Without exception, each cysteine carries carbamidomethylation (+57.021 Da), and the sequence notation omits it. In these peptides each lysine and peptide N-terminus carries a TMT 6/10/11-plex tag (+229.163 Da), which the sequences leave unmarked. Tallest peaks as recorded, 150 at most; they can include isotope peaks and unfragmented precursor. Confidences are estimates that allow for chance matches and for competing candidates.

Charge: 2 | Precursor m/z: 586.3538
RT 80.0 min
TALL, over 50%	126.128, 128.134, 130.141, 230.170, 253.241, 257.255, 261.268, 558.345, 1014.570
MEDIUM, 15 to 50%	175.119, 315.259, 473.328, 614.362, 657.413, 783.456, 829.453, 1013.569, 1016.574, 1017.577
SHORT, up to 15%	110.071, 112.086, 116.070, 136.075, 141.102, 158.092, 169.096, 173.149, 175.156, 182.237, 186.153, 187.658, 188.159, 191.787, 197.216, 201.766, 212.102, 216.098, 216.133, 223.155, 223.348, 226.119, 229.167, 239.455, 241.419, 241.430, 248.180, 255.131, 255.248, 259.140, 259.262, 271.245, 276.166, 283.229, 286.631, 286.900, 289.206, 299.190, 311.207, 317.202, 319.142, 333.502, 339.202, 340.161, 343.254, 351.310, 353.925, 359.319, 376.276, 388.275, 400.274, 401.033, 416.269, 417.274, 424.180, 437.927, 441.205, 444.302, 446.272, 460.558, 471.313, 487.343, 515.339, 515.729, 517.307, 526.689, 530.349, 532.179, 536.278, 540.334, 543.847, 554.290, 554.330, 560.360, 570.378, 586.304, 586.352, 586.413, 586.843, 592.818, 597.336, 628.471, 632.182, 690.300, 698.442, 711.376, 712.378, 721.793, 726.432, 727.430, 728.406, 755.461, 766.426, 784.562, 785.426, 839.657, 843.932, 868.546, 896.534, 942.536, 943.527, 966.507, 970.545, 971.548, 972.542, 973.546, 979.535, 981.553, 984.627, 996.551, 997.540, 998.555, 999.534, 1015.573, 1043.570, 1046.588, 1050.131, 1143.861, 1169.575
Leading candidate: ITNPAGITR
How sure: confident
PTMs: only the fixed ones
Calculated monoisotopic mass: 1170.6924 Da
Mass error: +0.6 ppm
Share of listed intensity explained: 45%
Bonds covered: 8 of 8
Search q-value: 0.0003
From protein: Proto-oncogene C-crk (MGAL_10B014423, A0A8B6EKI7)
Location: 66-74
Protein's organism: Mytilus galloprovincialis
Measured neutral mass: 1170.693 Da
Identified fragments:
R-NH3 immonium 112.086
tag reporter 126.128
tag reporter 128.134
tag reporter 130.141
y1-NH3 158.092
y1 175.119
int PAG 226.119
tag ion 230.170
y2-NH3 259.140
y2 276.166
a1 315.259
int PAGI 339.202
int NPAG 340.161
b1 343.254
b2 444.302
y4 446.272
y5 517.307
a3 530.349
b3-H2O 540.334
b3 558.345
precursor²⁺ 586.352
y6-NH3 597.336
y6 614.362
a5 698.442
y7-NH3 711.376
y7-NH3 iso1 712.378
b5 726.432
b5 iso1 727.430
y7 728.406
a6 755.461
b6-NH3 766.426
b6 783.456
y8 829.453
a7 868.546
b7 896.534

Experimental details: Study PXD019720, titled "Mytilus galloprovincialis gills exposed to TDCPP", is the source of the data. organism=Mytilus galloprovincialis. Sample details: run type: fraction series; material: gills; mixed conditions: control, solvent control (acetone) and TDCPP 10 µg/L at 7 and 28 days; extract: high pH reversed-phase peptide fraction; fraction: fraction 6. Proteins were proteolysed with trypsin. The experiment used LTQ Orbitrap Elite as its mass spectrometer.